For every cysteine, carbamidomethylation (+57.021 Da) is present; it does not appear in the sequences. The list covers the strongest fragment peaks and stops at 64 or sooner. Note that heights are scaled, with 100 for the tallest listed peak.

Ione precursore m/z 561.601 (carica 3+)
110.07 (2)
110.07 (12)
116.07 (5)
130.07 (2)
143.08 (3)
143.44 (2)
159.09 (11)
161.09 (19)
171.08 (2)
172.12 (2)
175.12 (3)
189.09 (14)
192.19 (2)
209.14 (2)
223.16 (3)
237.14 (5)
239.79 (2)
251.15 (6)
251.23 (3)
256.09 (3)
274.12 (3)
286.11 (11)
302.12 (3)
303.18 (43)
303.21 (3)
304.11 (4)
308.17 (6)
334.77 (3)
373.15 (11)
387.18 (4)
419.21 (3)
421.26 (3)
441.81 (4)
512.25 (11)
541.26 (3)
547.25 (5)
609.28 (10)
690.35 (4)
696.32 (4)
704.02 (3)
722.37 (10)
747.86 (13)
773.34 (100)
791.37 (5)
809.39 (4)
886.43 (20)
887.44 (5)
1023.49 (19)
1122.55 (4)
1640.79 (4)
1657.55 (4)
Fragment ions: y(1) (175.12), y(2) (303.18), y(4) (547.25), y(6) (773.34), y(6)^2 (387.18), y(7) (886.43), y(8) (1023.49), y(8)^2 (512.25), y(9) (1122.55), y(11)^2 (690.35), y(12)^2 (747.86), y(13)^2 (791.37), b(2) (189.09), b(3) (304.11), b(2)-H2O (171.08), b(3)-H2O (286.11), a(2) (161.09), VH-CO internal (209.14), HI-CO internal (223.16), VH internal (237.14), HI internal (251.15), DW-CO internal (274.12), DW internal (302.12), AVH internal (308.17), DWA internal (373.15), Imm-H (110.07), Imm-W (159.09)
Candidate: TSDWAVHIPEEDQR
Estimated probability: 0.99
Not ruled out: none found
Chemical formula: C72H107N21O26; Matched intensity: 80%; Protein match: Uncharacterized protein CXorf38 (CXorf38, Q8TB03); Position in protein: 210-223; Taxon: Homo sapiens; Order taken from the database: W4-A5, P9-E10, E11-D12

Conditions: The sample was prepared from Homo sapiens. Fragmentation was carried out by HCD.